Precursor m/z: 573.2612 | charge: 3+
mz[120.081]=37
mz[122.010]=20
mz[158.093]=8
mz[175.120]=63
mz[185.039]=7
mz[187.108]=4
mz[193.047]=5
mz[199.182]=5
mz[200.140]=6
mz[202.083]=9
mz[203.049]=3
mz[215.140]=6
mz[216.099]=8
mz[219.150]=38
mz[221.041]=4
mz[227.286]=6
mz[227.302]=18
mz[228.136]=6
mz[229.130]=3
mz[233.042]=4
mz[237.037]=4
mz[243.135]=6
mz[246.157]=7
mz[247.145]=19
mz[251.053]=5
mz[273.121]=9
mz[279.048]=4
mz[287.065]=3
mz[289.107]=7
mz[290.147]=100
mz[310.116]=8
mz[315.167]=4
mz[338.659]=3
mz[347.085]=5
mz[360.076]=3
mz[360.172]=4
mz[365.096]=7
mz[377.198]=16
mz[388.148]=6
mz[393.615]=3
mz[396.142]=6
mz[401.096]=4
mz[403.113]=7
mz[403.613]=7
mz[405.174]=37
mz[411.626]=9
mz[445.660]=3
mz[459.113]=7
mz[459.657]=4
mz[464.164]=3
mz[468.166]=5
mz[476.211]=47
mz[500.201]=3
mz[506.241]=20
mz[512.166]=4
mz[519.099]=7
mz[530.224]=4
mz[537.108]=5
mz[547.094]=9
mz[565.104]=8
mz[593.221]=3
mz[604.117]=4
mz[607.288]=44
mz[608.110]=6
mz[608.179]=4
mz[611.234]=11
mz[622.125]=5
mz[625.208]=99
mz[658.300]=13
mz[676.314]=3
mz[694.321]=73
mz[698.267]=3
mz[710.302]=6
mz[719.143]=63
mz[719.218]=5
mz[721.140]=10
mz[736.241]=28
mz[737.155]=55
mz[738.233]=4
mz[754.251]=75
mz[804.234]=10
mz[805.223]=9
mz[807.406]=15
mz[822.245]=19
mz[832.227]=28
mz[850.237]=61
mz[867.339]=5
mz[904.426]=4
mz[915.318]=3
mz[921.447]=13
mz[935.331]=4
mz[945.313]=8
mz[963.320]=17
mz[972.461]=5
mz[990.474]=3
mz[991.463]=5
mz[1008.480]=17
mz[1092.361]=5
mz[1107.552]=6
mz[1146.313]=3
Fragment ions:
* 120.08 = immonium F
* 158.09 = y1-NH3
* 175.12 = y1
* 219.15 = a2
* 246.16 = y2
* 247.15 = b2
* 315.17 = int(SQV)
* 338.66 = y6-H2O 2+
* 347.09 = int(C[Methylthio]SQ-H2O)
* 360.17 = y3-NH3
* 365.10 = int(C[Methylthio]SQ)
* 377.20 = y3
* 396.14 = b3
* 464.16 = int(C[Methylthio]SQV)
* 506.24 = y4
* 512.17 = int(FC[Methylthio]SQ)
* 593.22 = b5-H2O
* 607.29 = y5
* 611.23 = b5
* 676.31 = y6-H2O
* 694.32 = y6
* 710.30 = b6
* 807.41 = y7
* 904.43 = y8-NH3
* 921.45 = y8
* 990.47 = y9-H2O
* 991.46 = y9-NH3
* 1008.48 = y9
* 1107.55 = y10
Peptide candidates: {"VFC[Methylthio]SQVSNLSTEMAR": "confident, 99%"}
Error: -0.9 ppm
Matched intensity: 31%
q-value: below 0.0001
Neutral mass: 1716.762 Da

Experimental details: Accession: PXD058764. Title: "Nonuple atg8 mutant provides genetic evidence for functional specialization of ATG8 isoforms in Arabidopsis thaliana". Species: Arabidopsis thaliana. The protease here was trypsin. Data were collected with HCD fragmentation on Orbitrap Exploris 480.